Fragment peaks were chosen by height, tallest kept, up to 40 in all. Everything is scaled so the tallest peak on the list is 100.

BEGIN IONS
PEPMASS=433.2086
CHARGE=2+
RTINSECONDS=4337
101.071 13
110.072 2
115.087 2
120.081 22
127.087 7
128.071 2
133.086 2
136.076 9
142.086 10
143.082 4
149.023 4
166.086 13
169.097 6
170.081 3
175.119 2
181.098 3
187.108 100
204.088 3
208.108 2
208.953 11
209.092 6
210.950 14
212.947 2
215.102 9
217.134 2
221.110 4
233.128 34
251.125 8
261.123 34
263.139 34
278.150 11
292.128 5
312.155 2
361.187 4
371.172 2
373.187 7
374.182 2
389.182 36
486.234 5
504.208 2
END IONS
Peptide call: VDM(+15.99)LDTR (fair, 80%)
Interpreted peaks: [(175.119, "y1"), (215.102, "b2"), (373.187, "y3-H2O"), (187.108, "a2")]

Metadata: The analysed material came from Drosophila melanogaster. Digestion enzyme: trypsin. For these measurements the instrument was Q Exactive and fragmentation was done by HCD.